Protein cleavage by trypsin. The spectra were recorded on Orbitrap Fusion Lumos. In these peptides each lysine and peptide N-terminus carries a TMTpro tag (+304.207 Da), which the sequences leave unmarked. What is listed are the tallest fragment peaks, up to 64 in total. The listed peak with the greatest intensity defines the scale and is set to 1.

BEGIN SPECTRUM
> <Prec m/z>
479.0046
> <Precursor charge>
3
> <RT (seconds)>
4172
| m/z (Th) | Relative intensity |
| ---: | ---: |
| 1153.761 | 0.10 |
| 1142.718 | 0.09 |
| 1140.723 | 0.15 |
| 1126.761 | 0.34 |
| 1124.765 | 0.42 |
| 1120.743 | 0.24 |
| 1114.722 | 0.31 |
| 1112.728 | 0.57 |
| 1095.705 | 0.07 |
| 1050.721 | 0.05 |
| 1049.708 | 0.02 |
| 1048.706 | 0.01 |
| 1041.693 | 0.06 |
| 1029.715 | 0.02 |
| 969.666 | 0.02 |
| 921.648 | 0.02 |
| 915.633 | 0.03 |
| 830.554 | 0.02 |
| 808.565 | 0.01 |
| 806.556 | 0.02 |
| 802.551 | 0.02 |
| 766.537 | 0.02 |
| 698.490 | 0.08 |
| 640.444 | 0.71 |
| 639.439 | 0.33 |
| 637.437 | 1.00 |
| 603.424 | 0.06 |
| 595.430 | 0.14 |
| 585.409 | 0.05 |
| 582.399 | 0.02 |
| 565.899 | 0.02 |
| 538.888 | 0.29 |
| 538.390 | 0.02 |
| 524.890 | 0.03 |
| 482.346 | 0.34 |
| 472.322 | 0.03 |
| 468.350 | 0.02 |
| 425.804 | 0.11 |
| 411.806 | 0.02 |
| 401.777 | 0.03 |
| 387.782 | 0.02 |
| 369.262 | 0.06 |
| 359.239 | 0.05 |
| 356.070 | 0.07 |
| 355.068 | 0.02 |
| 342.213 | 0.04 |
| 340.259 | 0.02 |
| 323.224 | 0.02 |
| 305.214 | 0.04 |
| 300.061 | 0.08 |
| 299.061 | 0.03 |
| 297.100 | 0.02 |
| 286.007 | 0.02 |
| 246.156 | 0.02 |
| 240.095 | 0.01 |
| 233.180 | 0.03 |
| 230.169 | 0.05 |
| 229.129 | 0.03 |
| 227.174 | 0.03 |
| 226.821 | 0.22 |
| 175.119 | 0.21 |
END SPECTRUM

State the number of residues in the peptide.
7 amino acid residues.

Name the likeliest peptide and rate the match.
KLLILAR
Confidence in the match: 99%
Lower-ranked matches: none close

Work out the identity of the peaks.
175.119 [y1] | 246.156 [y2] | 359.239 [y3] | 472.322 [y4] | 585.409 [y5] | 698.490 [y6] | 369.262 [b1++] | 425.804 [b2++] | 482.346 [b3++] | 538.888 [b4++] | 595.430 [b5++] | 229.129 [y2-NH3] | 342.213 [y3-NH3] | 340.259 [internal-LLI] | 305.214 [cleaved tag]

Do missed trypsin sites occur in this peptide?
After K1; 1 in total.

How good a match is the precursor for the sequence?
The calculated value is m/z 479.0054, and the resulting error is -1.6 ppm.

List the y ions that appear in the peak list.
y1, y2, y3, y4, y5 and y6.

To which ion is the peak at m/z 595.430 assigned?
The ion b5++ accounts for m/z 595.430: the first 5 residues (KLLIL), charge 2+.